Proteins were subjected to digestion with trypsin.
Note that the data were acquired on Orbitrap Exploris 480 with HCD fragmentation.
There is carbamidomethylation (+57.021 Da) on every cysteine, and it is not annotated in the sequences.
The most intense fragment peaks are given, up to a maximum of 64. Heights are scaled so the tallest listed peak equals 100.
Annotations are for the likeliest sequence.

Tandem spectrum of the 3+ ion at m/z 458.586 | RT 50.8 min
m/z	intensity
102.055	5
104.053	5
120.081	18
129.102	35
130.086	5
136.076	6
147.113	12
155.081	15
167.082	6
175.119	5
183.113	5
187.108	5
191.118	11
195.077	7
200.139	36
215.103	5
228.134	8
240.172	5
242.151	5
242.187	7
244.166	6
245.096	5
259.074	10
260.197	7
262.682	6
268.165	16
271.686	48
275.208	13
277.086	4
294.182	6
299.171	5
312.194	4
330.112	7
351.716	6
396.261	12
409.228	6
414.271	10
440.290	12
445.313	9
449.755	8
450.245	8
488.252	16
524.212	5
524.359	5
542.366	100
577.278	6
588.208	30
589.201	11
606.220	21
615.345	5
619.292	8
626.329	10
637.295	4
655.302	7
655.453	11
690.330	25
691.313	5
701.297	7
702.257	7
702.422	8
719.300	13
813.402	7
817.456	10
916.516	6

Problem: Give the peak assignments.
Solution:
* 102.055 = a1
* 104.053 = immonium M
* 129.102 = y1-H2O
* 130.086 = y1-NH3
* 147.113 = y1
* 155.081 = PG internal
* 242.187 = IK internal
* 259.074 = b2-H2O
* 268.165 = IPG internal
* 271.686 = y5++
* 275.208 = y2
* 277.086 = b2
* 330.112 = b3-H2O
* 396.261 = PGIK internal
* 445.313 = y4
* 542.366 = y5
* 588.208 = b6-H2O
* 606.220 = b6
* 655.302 = b7-CH4SO
* 655.453 = y6
* 701.297 = b7-H2O
* 719.300 = b7

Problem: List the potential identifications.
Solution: EM[Oxidation]ASNGLIPGIKK (prob. 99%)
Further peaks fit a co-eluting peptide: NLAMPM[Oxidation]PK (2+, m/z 459.23): b2 228.134, y2 244.166, b3 299.171, y4 488.252, y5 619.292, y6 690.330